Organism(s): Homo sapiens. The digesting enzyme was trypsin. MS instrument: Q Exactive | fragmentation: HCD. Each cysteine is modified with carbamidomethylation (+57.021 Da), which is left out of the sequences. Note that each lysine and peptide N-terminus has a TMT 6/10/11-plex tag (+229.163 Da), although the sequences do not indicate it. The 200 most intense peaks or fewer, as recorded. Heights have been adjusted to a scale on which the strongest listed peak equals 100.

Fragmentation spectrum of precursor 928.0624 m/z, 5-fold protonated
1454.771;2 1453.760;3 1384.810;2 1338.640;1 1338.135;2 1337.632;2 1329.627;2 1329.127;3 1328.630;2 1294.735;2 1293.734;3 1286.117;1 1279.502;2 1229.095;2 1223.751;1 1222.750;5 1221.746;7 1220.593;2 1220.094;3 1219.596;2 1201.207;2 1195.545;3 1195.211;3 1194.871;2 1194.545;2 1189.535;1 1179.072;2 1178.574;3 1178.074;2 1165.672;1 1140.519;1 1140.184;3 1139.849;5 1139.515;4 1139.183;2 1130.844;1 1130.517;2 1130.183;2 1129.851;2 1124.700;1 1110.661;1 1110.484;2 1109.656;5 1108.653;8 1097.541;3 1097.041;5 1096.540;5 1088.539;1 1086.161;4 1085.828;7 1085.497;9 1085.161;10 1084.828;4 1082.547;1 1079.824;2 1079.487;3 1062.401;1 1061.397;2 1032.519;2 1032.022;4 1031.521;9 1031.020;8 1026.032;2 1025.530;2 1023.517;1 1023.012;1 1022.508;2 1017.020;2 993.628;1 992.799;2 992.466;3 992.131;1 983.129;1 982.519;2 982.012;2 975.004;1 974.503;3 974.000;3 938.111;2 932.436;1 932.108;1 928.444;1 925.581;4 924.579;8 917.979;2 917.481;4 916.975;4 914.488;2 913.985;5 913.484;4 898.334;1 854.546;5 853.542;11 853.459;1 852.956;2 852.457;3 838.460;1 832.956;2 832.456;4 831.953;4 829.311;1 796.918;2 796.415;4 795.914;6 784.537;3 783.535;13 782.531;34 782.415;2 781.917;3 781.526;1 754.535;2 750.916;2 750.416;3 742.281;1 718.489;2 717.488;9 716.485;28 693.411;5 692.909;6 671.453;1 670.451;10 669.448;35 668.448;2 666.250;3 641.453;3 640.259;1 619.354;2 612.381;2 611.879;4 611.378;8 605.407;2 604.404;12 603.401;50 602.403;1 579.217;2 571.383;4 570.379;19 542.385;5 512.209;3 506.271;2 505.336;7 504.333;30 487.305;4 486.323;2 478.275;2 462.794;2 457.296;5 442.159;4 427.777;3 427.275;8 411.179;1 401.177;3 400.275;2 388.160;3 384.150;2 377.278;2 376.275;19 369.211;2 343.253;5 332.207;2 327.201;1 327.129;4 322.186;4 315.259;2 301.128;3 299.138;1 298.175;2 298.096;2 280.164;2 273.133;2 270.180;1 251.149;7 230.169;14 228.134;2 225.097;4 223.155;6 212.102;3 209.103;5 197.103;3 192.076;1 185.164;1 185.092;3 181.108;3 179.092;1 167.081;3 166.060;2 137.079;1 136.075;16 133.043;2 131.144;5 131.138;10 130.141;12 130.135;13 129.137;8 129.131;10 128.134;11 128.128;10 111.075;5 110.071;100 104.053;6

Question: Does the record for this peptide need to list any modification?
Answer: No, none.

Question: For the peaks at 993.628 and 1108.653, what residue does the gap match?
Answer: The residue matching the gap of 115.025 is aspartate (D), residue mass 115.027.

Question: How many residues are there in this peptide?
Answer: Peptide length = 36 residues.

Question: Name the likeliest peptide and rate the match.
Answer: LGGIVLPNDGQCHLENNMYTMSHYYDYPSIAHLVQK [99%]

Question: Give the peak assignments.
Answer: 104.05 -> imm. M; 110.07 -> imm. H; 111.08 -> imm. H 13C; 128.13 -> tag reporter; 128.13 -> tag reporter; 129.13 -> tag reporter; 129.14 -> tag reporter; 130.14 -> tag reporter; 130.14 -> tag reporter; 131.14 -> tag reporter; 131.14 -> tag reporter; 133.04 -> imm. C(cam); 136.08 -> imm. Y; 137.08 -> imm. Y 13C; 167.08 -> PS-H2O internal; 181.11 -> AH-CO internal; 185.09 -> PS internal; 197.10 -> SH-CO internal; 209.10 -> AH internal; 212.10 -> PN internal; 223.16 -> HL-CO internal; 225.10 -> SH internal; 228.13 -> VQ internal; 230.17 -> cleaved tag; 251.15 -> HL internal; 270.18 -> GIV internal; 273.13 -> HY-CO internal; 280.16 -> PSI-H2O internal; 298.10 -> CH internal; 298.18 -> PSI internal; 301.13 -> HY internal; 315.26 -> a1; 322.19 -> IAH internal; 327.13 -> PND internal; 327.20 -> GGIV internal; 343.25 -> b1; 369.21 -> PSIA internal; 376.28 -> y1; 377.28 -> y1 13C; 384.15 -> PNDG internal; 388.16 -> SHY internal; 400.28 -> b2; 411.18 -> CHL internal; 427.28 -> y5 2+; 427.78 -> y5 2+ 13C; 442.16 -> YYD internal; 457.30 -> b3; 462.79 -> y6 2+; 478.28 -> HLVQ internal; 486.32 -> y2-H2O; 487.31 -> y2-NH3; 504.33 -> y2; 505.34 -> y2 13C; 506.27 -> PSIAH internal; 512.21 -> PNDGQ internal; 542.39 -> a4; 570.38 -> b4; 571.38 -> b4 13C; 579.22 -> HYYD internal; 603.40 -> y3; 604.40 -> y3 13C; 605.41 -> y3 13C2; 611.38 -> y9 2+; 611.88 -> y9 2+ 13C; 612.38 -> y9 2+ 13C2; 619.35 -> PSIAHL internal; 641.45 -> a5; 669.45 -> b5; 670.45 -> b5 13C; 671.45 -> b5 13C2; 692.91 -> y10 2+; 693.41 -> y10 2+ 13C; 716.49 -> y4; 717.49 -> y4 13C; 718.49 -> y4 13C2; 750.42 -> y11 2+; 750.92 -> y11 2+ 13C; 754.54 -> a6; 782.53 -> b6; 783.54 -> b6 13C; 784.54 -> b6 13C2; 795.91 -> b13 2+; 796.42 -> b13 2+ 13C; 796.92 -> b13 2+ 13C2; 831.95 -> y12 2+; 832.46 -> y12 2+ 13C; 832.96 -> y12 2+ 13C2; 852.46 -> b14 2+; 852.96 -> b14 2+ 13C; 853.46 -> b14 2+ 13C2; 853.54 -> y5; 854.55 -> y5 13C; 913.48 -> y13 2+; 913.99 -> y13 2+ 13C; 914.49 -> y13 2+ 13C2; 916.98 -> b15 2+; 917.48 -> b15 2+ 13C; 917.98 -> b15 2+ 13C2; 924.58 -> y6; 925.58 -> y6 13C; 974.00 -> b16 2+; 974.50 -> b16 2+ 13C; 975.00 -> b16 2+ 13C2; 982.01 -> y14 2+; 982.52 -> y14 2+ 13C; 992.13 -> b24 3+; 992.47 -> b24 3+ 13C; 992.80 -> b24 3+ 13C2; 993.63 -> b8; 1017.02 -> y15-NH3 2+; 1022.51 -> b17-NH3 2+; 1023.01 -> b17-NH3 2+ 13C; 1023.52 -> b17-NH3 2+ 13C2; 1025.53 -> y15 2+; 1026.03 -> y15 2+ 13C; 1031.02 -> b17 2+; 1031.52 -> b17 2+ 13C; 1032.02 -> b17 2+ 13C2; 1032.52 -> b17 2+ 13C3; 1082.55 -> y16-NH3 2+; 1084.83 -> b26 3+; 1085.16 -> b26 3+ 13C; 1085.50 -> b26 3+ 13C2; 1085.83 -> b26 3+ 13C3; 1096.54 -> b18 2+; 1097.04 -> b18 2+ 13C; 1097.54 -> b18 2+ 13C2; 1108.65 -> b9; 1109.66 -> b9 13C; 1110.66 -> b9 13C2; 1124.70 -> y8; 1139.18 -> b27 3+; 1139.52 -> b27 3+ 13C; 1139.85 -> b27 3+ 13C2; 1140.18 -> b27 3+ 13C3; 1165.67 -> b10; 1178.07 -> b19 2+; 1178.57 -> b19 2+ 13C; 1179.07 -> b19 2+ 13C2; 1219.60 -> b20-H2O 2+; 1220.09 -> b20-H2O 2+ 13C; 1220.59 -> b20-H2O 2+ 13C2; 1221.75 -> y9; 1222.75 -> y9 13C; 1223.75 -> y9 13C2; 1293.73 -> b11; 1294.74 -> b11 13C; 1328.63 -> b22-H2O 2+; 1329.13 -> b22-NH3 2+; 1329.63 -> b22-NH3 2+ 13C; 1337.63 -> b22 2+; 1338.14 -> b22 2+ 13C; 1338.64 -> b22 2+ 13C2; 1384.81 -> y10; 1453.76 -> b12; 1454.77 -> b12 13C

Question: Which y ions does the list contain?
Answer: y1, y2, y3, y4, y5, y6, y8, y9, y10, y11, y12, y13, y14 and y15.

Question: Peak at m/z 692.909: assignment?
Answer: The signal at m/z 692.909 is annotated y10 2+: the last 10 residues (YPSIAHLVQK), charge 2+.

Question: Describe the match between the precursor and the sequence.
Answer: m/z (calc) = 928.0624; error = 0.0 ppm.